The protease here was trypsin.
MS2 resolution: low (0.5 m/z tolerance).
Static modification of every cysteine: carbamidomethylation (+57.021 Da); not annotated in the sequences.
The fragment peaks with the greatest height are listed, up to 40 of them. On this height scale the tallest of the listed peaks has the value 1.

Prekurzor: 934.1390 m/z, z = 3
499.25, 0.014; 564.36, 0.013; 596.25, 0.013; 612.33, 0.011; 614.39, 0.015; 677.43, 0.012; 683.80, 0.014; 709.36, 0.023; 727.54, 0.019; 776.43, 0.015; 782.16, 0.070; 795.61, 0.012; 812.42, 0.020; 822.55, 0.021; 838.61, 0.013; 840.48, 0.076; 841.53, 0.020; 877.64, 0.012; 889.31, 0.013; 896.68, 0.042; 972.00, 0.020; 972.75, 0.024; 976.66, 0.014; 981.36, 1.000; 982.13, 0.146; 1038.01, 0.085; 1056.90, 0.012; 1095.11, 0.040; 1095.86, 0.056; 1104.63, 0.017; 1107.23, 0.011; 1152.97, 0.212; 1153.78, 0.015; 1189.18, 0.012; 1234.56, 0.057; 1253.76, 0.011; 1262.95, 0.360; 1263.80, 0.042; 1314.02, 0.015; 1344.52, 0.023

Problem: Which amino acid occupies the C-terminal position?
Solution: It is arginine (R).

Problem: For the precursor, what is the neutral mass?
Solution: 2799.395 Da; that is (m/z − 1.00728) times 3.

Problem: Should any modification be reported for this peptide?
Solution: No, none to report.

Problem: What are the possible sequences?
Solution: IYGYDDIPSTLPVFDKVTSGQLTDR (very strong, 99%)

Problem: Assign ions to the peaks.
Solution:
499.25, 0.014 [?]; 564.36, 0.013 [?]; 596.25, 0.013 [?]; 612.33, 0.011 [?]; 614.39, 0.015 [?]; 677.43, 0.012 [?]; 683.80, 0.014 [?]; 709.36, 0.023 [?]; 727.54, 0.019 [?]; 776.43, 0.015 [?]; 782.16, 0.070 [y14²⁺]; 795.61, 0.012 [?]; 812.42, 0.020 [a7]; 822.55, 0.021 [b7-H2O]; 838.61, 0.013 [?]; 840.48, 0.076 [b7]; 841.53, 0.020 [b7 iso1]; 877.64, 0.012 [?]; 889.31, 0.013 [?]; 896.68, 0.042 [y24³⁺]; 972.00, 0.020 [y18-H2O²⁺]; 972.75, 0.024 [?]; 976.66, 0.014 [?]; 981.36, 1.000 [y18²⁺]; 982.13, 0.146 [?]; 1038.01, 0.085 [y19²⁺]; 1056.90, 0.012 [?]; 1095.11, 0.040 [y20²⁺]; 1095.86, 0.056 [?]; 1104.63, 0.017 [?]; 1107.23, 0.011 [?]; 1152.97, 0.212 [y21²⁺]; 1153.78, 0.015 [?]; 1189.18, 0.012 [?]; 1234.56, 0.057 [y22²⁺]; 1253.76, 0.011 [?]; 1262.95, 0.360 [y23²⁺]; 1263.80, 0.042 [?]; 1314.02, 0.015 [?]; 1344.52, 0.023 [y24²⁺]